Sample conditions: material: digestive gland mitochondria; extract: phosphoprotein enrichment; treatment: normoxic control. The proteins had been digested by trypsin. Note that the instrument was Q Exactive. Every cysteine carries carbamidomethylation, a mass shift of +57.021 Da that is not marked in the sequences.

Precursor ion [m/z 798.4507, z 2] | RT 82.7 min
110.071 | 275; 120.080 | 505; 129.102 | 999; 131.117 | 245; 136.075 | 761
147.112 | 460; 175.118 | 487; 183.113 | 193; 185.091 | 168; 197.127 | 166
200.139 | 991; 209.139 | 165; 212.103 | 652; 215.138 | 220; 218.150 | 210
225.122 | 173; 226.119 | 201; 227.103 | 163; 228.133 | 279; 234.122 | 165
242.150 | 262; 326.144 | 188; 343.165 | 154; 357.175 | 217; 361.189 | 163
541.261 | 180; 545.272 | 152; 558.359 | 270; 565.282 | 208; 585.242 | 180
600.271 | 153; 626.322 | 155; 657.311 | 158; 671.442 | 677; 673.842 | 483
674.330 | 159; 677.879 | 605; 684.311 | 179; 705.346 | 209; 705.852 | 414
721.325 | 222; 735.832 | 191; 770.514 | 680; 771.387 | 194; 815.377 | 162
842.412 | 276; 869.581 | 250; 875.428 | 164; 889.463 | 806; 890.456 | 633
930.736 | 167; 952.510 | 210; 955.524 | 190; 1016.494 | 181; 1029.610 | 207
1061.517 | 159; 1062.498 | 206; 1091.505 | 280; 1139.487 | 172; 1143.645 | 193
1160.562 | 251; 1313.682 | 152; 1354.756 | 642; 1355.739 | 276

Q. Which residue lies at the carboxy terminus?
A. That is lysine (K).

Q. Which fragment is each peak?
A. {"y1 +K": 147.112, "y2 +A": 218.150, "y5 +LQV": 558.359, "y6 +L": 671.442, "y7 +V": 770.514, "y8 +V": 869.581, "y9 +C": 1029.610, "y10 +N": 1143.645, "y12 +PN": 1354.756, "y12++": 677.879, "b2 +LQ": 242.150, "y1-H2O": 129.102, "y2-H2O": 200.139, "b2-NH3": 225.122, "internal PNN": 326.144, "internal PNNCV": 585.242, "internal PNNCVV": 684.311}

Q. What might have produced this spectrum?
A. LQPNNCVVLLQVAK (almost certain)

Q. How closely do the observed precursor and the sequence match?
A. Taking 798.4505 as the calculated m/z, the error equals +0.2 ppm.